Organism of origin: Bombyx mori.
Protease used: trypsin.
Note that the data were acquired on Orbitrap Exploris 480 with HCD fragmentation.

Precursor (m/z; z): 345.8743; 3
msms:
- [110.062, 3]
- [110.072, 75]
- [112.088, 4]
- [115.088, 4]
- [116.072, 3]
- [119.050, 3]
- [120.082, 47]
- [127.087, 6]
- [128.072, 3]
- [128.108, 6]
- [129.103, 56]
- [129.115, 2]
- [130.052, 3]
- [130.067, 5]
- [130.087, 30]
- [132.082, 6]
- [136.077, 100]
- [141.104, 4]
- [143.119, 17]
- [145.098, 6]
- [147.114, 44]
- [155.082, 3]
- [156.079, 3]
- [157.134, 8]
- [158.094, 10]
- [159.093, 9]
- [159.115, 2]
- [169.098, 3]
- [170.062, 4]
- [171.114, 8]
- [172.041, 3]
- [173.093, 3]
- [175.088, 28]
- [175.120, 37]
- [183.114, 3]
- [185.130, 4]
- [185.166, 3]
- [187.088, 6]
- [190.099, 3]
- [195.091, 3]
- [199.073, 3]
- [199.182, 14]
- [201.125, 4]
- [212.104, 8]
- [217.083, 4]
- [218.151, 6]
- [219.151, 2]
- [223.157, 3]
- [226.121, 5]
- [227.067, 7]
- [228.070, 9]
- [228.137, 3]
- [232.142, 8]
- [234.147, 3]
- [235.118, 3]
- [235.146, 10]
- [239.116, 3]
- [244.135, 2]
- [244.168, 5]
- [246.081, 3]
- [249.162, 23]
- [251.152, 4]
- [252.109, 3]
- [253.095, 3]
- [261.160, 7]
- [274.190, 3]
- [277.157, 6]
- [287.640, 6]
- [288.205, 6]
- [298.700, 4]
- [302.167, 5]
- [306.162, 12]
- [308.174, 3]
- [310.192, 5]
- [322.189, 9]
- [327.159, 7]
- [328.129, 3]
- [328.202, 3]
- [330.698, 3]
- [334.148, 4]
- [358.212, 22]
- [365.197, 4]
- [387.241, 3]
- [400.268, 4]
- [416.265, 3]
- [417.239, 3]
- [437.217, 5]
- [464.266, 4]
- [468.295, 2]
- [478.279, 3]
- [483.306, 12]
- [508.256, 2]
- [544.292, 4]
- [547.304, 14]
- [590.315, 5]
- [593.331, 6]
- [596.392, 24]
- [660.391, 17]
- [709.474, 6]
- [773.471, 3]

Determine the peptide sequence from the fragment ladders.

The precursor ion at m/z 345.8743 carries charge 3+, so its neutral mass is 1034.601 Da.

y ladder (C-terminus first), start = water + proton (19.018):
y1 147.114: +128.096 = K
y2 244.168: +97.054 = P
y3 400.268: +156.100 = R
y4 547.304: +147.036 = M(+15.99)
y5 660.391: +113.087 = L/I
y6 773.471: +113.080 = L/I
What is left from the last y ion to MH+: 262.14 = a gap that fits V + Y (order open)

That gives [262.14]LLM[Oxidation]RPK; these steps do not settle the rest. Read L as L or I.

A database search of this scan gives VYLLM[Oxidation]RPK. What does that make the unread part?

262.14: VY, 262.132 by calculation
Peptide mass: 1034.595 Da (calculated).

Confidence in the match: firm, 98%
Peaks accounted for:
| m/z | ion |
|---|---|
| 112.088 | immonium R-NH3 |
| 129.103 | y1-H2O |
| 129.115 | immonium R |
| 130.087 | y1-NH3 |
| 136.077 | immonium Y |
| 147.114 | y1 |
| 235.146 | a2 |
| 244.168 | y2 |
| 298.700 | y5-CH4SO²⁺ |
| 322.189 | y5-NH3²⁺ |
| 330.698 | y5²⁺ |
| 358.212 | b3-H2O |
| 387.241 | y6²⁺ |
| 400.268 | y3 |
| 483.306 | y4-CH4SO |
| 547.304 | y4 |
| 596.392 | y5-CH4SO |
| 660.391 | y5 |
| 709.474 | y6-CH4SO |
| 773.471 | y6 |